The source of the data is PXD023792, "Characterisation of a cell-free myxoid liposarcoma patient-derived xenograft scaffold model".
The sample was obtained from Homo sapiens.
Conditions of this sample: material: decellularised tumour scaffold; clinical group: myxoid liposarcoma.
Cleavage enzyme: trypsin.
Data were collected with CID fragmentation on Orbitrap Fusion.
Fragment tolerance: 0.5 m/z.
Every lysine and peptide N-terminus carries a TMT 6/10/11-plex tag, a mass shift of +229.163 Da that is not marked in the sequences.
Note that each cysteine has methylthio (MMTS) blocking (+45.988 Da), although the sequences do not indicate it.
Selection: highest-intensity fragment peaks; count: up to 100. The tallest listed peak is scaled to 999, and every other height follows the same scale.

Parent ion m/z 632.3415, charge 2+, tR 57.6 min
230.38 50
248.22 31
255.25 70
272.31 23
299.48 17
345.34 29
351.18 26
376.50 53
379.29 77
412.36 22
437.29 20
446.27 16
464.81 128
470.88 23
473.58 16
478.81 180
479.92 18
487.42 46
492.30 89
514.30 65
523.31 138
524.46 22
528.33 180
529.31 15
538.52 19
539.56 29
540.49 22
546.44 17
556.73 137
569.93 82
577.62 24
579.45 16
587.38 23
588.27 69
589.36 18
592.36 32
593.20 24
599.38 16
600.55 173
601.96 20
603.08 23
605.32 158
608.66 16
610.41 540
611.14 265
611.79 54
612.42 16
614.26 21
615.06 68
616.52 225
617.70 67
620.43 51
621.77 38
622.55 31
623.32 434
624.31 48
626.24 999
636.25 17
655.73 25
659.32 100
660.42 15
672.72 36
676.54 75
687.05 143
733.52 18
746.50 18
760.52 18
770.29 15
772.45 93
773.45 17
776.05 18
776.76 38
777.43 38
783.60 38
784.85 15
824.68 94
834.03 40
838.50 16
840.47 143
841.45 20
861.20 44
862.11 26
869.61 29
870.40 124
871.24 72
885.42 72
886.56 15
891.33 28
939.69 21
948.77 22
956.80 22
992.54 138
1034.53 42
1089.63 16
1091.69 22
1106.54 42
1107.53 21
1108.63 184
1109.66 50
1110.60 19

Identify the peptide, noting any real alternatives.
CLIATGGTPR, probability 99%

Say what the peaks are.
255.25: y2-NH3 | 272.31: y2 | 351.18: a1 | 379.29: b1 | 492.30: b2 | 587.38: b3-H2O | 605.32: b3 | 623.32: parent-H2O^2+ | 659.32: y7 | 660.42: y7 isotope | 676.54: b4 | 772.45: y8 | 773.45: y8 isotope | 777.43: b5 | 992.54: b8 | 1089.63: b9

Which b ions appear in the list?
b1, b2, b3, b4, b5, b8 and b9.

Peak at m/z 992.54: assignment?
The peak at m/z 992.54 is b8: the first 8 residues (CLIATGGT), charge 1+.